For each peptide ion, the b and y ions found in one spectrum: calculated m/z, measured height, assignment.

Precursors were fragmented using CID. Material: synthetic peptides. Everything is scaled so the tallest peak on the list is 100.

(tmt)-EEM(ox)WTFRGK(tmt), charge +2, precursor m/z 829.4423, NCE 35
359.213|28 (b1)
376.276|29 (y1)
433.297|39 (y2)
488.255|61 (b2)
512.300|10 (y6^2)
585.818|59 (y7^2)
589.398|14 (y3)
613.297|12 (b7^2)
635.291|16 (b3)
641.808|9 (b8^2)
650.339|100 (y8^2)
736.467|21 (y4)
837.514|18 (y5)
922.418|7 (b5)
1023.594|23 (y6)
1069.486|9 (b6)
1170.629|34 (y7)
1225.587|21 (b7)
1282.609|17 (b8)
1299.672|21 (y8)

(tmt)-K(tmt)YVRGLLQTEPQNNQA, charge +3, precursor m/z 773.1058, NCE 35
503.334|1 (b4^2)
574.258|1 (y5)
587.428|1 (b1)
588.387|3 (b6^2)
644.929|4 (b7^2)
671.311|15 (y6)
708.958|17 (b8^2)
750.491|3 (b2)
759.482|3 (b9^2)
824.003|100 (b10^2)
872.530|1 (b11^2)
936.559|21 (b12^2)
993.580|18 (b13^2)
1050.602|20 (b14^2)

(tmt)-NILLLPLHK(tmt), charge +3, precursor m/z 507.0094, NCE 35
257.171|78 (y2^2)
313.713|9 (y3^2)
344.213|2 (b1)
362.239|93 (y4^2)
376.276|55 (y1)
418.781|13 (y5^2)
457.297|10 (b2)
475.323|2 (y6^2)
513.335|46 (y2)
570.381|24 (b3)
572.376|16 (b8^2)
626.419|16 (y3)
683.465|81 (b4)
723.471|56 (y4)
796.549|100 (b5)
836.556|1 (y5)
1006.686|13 (b7)

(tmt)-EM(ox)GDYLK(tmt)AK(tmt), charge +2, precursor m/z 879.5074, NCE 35
359.213|8 (b1)
376.276|15 (y1)
447.313|15 (y2)
540.863|54 (y5^2)
678.297|46 (b4)
691.873|15 (b8^2)
700.405|8 (y8^2)
804.571|31 (y3)
917.655|8 (y4)
954.444|8 (b6)
1080.718|100 (y5)
1311.702|8 (b7)
1382.739|8 (b8)

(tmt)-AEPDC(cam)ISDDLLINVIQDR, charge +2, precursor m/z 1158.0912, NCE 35
418.204|5 (y3)
430.250|51 (b2)
527.303|2 (b3)
531.289|9 (y4)
630.357|6 (y5)
642.330|91 (b4)
700.873|2 (y12^2)
744.400|34 (y6)
802.360|16 (b5)
857.484|20 (y7)
915.444|23 (b6)
943.470|2 (y16^2)
970.568|16 (y8)
1002.476|6 (b7)
1007.991|2 (y17^2)
1083.652|100 (y9)
1117.503|74 (b8)
1198.679|82 (y10)
1232.530|82 (b9)
1313.706|10 (y11)
1345.614|17 (b10)
1400.738|37 (y12)
1458.698|24 (b11)
1513.822|11 (y13)
1571.782|32 (b12)
1673.853|80 (y14)
1685.825|9 (b13)
1784.894|16 (b14)
1788.880|4 (y15)
1885.932|84 (y16)
1897.978|6 (b15)

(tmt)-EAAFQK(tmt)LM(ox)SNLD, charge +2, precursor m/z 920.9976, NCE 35
359.213|17 (b1)
430.250|13 (b2)
501.287|19 (b3)
567.340|27 (b6^2)
595.239|2 (y5)
623.882|60 (b7^2)
648.355|19 (b4)
670.858|2 (y9^2)
697.399|50 (b8^2)
706.376|2 (y10^2)
708.323|5 (y6)
740.915|24 (b9^2)
741.895|5 (y11^2)
776.414|20 (b5)
797.937|100 (b10^2)
854.479|63 (b11^2)
1065.581|13 (y7)
1133.672|14 (b6)
1193.640|7 (y8)
1246.756|11 (b7)
1340.708|8 (y9)
1411.745|5 (y10)
1482.782|7 (y11)
1594.866|4 (b10)

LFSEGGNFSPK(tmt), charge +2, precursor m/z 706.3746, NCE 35
261.160|2 (b2)
348.192|2 (b3)
376.276|14 (y1)
473.328|100 (y2)
477.234|2 (b4)
532.782|3 (y8^2)
534.256|2 (b5)
560.361|65 (y3)
576.298|27 (y9^2)
591.277|2 (b6)
649.833|4 (y10^2)
821.472|7 (y5)
852.389|12 (b8)
878.493|6 (y6)
935.515|15 (y7)
939.421|14 (b9)
1064.557|2 (y8)
1151.589|2 (y9)

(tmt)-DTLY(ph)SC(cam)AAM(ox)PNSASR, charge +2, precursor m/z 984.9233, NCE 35
345.197|5 (b1)
420.220|2 (y4)
446.245|2 (b2)
534.263|1 (y5)
559.329|3 (b3)
584.248|1 (y11^2)
631.316|16 (y6)
762.305|3 (y13^2)
778.351|5 (y7)
802.359|4 (b4)
812.828|1 (y14^2)
849.388|5 (y8)
889.391|3 (b5)
920.425|100 (y9)
1049.421|3 (b6)
1080.456|1 (y10)
1120.458|4 (b7)
1167.488|2 (y11)
1191.495|6 (b8)
1338.531|9 (b9)
1410.518|1 (y12)
1523.602|2 (y13)
1549.627|1 (b11)
1624.650|4 (y14)
1794.728|2 (b14)

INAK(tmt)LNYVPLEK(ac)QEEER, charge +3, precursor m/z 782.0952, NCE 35
299.171|1 (b3)
304.162|3 (y2)
328.718|1 (b4^2)
345.656|2 (y5^2)
430.709|2 (y6^2)
433.204|6 (y3)
442.282|3 (b6^2)
523.813|9 (b7^2)
551.772|2 (y8^2)
562.247|4 (y4)
573.348|38 (b8^2)
600.299|98 (y9^2)
621.874|2 (b9^2)
649.833|11 (y10^2)
656.429|10 (b4)
678.416|4 (b10^2)
690.305|6 (y5)
731.365|4 (y11^2)
742.937|9 (b11^2)
769.513|9 (b5)
788.386|1 (y12^2)
827.990|4 (b12^2)
844.928|2 (y13^2)
860.411|8 (y6)
883.556|4 (b6)
892.019|3 (b13^2)
956.541|5 (b14^2)
989.453|8 (y7)
1021.062|2 (b15^2)
1023.557|2 (y14^2)
1046.620|5 (b7)
1059.076|5 (y15^2)
1085.583|7 (b16^2)
1102.537|3 (y8)
1145.688|33 (b8)
1199.590|100 (y9)
1298.659|7 (y10)
1461.722|2 (y11)